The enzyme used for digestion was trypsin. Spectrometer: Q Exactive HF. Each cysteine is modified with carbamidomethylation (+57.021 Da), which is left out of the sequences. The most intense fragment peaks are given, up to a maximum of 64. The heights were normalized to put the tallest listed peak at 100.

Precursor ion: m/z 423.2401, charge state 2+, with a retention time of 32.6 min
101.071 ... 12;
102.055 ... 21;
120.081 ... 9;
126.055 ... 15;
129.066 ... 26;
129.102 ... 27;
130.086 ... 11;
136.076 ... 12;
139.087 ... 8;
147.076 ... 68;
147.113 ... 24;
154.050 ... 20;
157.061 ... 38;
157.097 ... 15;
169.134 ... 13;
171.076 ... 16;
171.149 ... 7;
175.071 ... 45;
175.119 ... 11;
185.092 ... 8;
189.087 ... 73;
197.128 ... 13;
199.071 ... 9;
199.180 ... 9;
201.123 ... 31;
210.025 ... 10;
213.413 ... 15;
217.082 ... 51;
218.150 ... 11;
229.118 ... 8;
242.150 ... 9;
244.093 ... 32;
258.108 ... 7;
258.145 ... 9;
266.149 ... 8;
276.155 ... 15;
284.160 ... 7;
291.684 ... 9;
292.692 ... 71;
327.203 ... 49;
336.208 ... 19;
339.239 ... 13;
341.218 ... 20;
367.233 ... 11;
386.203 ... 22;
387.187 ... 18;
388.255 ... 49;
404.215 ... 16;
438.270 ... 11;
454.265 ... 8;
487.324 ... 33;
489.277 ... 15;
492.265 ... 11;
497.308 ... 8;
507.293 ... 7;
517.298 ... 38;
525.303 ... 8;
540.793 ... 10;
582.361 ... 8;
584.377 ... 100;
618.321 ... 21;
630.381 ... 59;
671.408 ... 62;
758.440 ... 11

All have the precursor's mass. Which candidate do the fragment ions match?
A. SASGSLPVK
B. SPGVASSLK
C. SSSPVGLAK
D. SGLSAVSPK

The answer is C. Looking at matched b and y ions, we get 2 for A, 3 for B, 10 for C and 3 for D.

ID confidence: 99%
Assignments:
y_1-H2O: 129.102
y_1-NH3: 130.086
a_2: 147.076
y_1: 147.113
b_2-H2O: 157.061
internal VG: 157.097
internal PV-CO: 169.134
b_2: 175.071
internal SP: 185.092
internal PV: 197.128
y_2-NH3: 201.123
y_2: 218.150
internal GLA: 242.150
b_3-H2O: 244.093
internal SPV-H2O: 266.149
internal SPV: 284.160
y_6(2+): 292.692
y_7-H2O(2+): 327.203
y_7(2+): 336.208
internal VGLA: 341.218
internal PVGL: 367.233
y_4: 388.255
internal PVGLA: 438.270
y_5: 487.324
y_6: 584.377
y_7: 671.408
y_8: 758.440